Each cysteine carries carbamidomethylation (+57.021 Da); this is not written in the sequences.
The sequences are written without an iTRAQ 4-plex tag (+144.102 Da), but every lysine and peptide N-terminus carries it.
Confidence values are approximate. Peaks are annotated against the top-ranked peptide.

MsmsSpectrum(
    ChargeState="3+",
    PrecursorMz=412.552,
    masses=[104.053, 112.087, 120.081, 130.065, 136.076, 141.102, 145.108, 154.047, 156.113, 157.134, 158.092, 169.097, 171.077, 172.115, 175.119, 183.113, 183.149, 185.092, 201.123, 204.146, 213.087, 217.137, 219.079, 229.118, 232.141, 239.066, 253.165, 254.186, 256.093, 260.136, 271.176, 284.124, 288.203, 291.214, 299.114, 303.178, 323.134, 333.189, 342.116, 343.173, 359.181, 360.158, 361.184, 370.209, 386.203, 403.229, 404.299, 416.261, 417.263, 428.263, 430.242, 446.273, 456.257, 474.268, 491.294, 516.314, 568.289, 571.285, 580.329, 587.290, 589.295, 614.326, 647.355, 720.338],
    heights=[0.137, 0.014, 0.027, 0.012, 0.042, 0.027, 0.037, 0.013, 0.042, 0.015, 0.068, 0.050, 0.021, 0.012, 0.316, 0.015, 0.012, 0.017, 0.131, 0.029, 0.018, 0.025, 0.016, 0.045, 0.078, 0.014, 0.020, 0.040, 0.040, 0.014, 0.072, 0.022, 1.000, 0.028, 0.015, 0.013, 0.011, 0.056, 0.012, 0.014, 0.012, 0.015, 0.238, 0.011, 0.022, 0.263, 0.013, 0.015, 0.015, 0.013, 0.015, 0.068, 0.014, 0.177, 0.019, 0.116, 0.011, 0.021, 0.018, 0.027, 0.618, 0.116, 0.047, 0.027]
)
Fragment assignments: 175.119: y1+ +R, 288.203: y2+ +I, 403.229: y3+ +D, 516.314: y4+ +L, 647.355: y5+ +M, 232.141: b1+ +S, 361.184: b2+ +E, 474.268: b3+ +L, 589.295: b4+ +D, 720.338: b5+ +M, 158.092: y1-NH3+, 271.176: y2-NH3+, 386.203: y3-NH3+, 343.173: b2-H2O+, 456.257: b3-H2O+, 571.285: b4-H2O+, 204.146: a1+, 333.189: a2+, 446.273: a3+, 201.123: internal-LD-CO, 229.118: internal-LD, 360.158: internal-LDM, 104.053: immonium M, 112.087: immonium R-NH3, 145.108: cleaved tag
Call: SELDMLDIR - 99%
Formula: C49[13C]3H90N13[15N]O18S | Calculated mass: 1234.6349 Da | Bond coverage: 8 of 8 | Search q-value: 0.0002

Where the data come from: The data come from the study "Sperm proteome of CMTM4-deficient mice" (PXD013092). The sample comes from Mus musculus. Experimental condition: material: sperm; itraq mix: Cmtm4 knockout and wild type. Protein digestion was performed with trypsin. Measured on Q Exactive.